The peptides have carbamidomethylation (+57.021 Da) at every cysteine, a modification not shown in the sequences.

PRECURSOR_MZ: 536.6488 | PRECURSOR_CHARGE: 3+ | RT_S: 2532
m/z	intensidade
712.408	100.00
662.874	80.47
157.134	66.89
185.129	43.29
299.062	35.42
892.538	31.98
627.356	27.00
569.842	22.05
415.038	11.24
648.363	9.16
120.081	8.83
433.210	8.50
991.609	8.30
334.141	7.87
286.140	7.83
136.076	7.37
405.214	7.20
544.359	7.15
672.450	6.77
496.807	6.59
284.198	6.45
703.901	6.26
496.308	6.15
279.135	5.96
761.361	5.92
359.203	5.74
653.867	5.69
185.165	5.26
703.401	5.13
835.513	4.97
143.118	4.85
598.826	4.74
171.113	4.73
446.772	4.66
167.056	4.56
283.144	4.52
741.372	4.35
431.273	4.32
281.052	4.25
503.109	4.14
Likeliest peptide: ALVADFVGYKLRQK
ID confidence: 0.99
Mods: none | Precursor mass error: +3.1 ppm | Intensity explained: 81% | Backbone bonds with an ion: 10 of 13 | Precursor neutral mass: 1606.925 Da
Annotated peaks: 120.081 -> Imm-F | 136.076 -> Imm-Y | 143.118 -> VA-CO internal | 157.134 -> a2+ | 171.113 -> VA internal | 185.129 -> b2+ | 284.198 -> b3+ | 286.140 -> VAD internal | 334.141 -> ADF internal | 431.273 -> y3+ | 433.210 -> VADF internal | 446.772 -> y7++ | 496.308 -> y8++ | 496.807 -> y8++ isotope | 544.359 -> y4+ | 569.842 -> y9++ | 627.356 -> y10++ | 653.867 -> y11-H2O++ | 662.874 -> y11++ | 672.450 -> y5+ | 703.401 -> y12-H2O++ | 703.901 -> y12-NH3++ | 712.408 -> y12++ | 835.513 -> y6+ | 892.538 -> y7+ | 991.609 -> y8+

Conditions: Sample: Homo sapiens. The protease here was trypsin. Note that fragmentation was by HCD.